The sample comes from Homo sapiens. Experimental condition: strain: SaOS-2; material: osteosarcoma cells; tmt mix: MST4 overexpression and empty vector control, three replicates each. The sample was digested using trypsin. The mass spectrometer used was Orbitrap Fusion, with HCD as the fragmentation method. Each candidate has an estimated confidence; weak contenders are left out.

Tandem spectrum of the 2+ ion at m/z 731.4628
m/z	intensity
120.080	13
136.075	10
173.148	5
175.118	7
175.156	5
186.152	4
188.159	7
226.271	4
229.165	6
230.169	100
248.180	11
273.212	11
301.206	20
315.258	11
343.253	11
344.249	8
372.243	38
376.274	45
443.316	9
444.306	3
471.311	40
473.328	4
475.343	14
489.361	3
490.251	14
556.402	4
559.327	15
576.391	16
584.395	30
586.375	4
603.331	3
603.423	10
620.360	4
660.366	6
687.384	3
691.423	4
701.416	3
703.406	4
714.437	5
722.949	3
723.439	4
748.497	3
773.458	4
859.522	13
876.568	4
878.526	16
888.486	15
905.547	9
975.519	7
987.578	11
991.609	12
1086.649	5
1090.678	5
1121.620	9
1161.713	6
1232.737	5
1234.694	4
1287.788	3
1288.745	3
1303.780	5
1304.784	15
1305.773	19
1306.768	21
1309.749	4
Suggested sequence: [+229.1629]-AAVLFQQVK[+229.1629] [secure, 99%]
Chemical formula: C63[13C]8H118N14[15N]2O16 | Error: -0.7 ppm | Protein match: WD repeat-containing protein 7 (WDR7, Q9Y4E6) | Residues: 739-747 | Organism: Homo sapiens | Observed mass: 1460.911 Da | Residues whose order the peaks leave open: F5-Q6
Identified fragments:
120.080: immonium F
230.169: intact tag
273.212: a(1)
301.206: b(1)
344.249: a(2)
372.243: b(2)
376.274: y(1)
443.316: a(3)
471.311: b(3)
475.343: y(2)
556.402: a(4)
584.395: b(4)
586.375: y(3)-NH3
714.437: y(4)-NH3
722.949: parent-NH3²⁺
859.522: b(6)
878.526: y(5)
987.578: b(7)
991.609: y(6)
1086.649: b(8)
1090.678: y(7)
1161.713: y(8)